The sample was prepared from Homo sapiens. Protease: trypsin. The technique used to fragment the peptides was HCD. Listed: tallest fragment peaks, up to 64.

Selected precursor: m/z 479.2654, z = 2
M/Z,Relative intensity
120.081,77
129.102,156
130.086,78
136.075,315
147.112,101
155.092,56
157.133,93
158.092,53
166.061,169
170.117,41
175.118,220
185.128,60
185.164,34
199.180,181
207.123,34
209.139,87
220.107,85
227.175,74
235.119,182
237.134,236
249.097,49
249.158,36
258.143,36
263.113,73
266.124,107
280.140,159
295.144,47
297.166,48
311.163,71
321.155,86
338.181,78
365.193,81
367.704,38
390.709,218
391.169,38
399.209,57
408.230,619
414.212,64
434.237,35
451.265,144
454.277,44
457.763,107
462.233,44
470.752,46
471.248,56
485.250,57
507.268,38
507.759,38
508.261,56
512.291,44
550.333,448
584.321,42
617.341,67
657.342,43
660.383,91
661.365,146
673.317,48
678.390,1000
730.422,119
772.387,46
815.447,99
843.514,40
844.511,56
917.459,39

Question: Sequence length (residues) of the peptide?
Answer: The peptide is 7 residues long.

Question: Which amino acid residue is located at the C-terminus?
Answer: Arginine, written R.

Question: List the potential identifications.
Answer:
- [Carbamyl]-VHQVLYR: confident

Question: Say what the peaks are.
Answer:
y1	175.118
y2	338.181
y3	451.265
y4	550.333
y5	678.390
y6	815.447
y6++	408.230
b2	280.140
b4	507.268
y1-NH3	158.092
y2-NH3	321.155
y3-NH3	434.237
y5-NH3	661.365
b3-NH3	391.169
p-NH3++	470.752
int. HQ	266.124
int. HQV	365.193
Imm-Y	136.075

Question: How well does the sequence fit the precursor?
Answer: Error -3.1 ppm vs. calculated m/z 479.2669.

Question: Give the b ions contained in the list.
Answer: b2 and b4.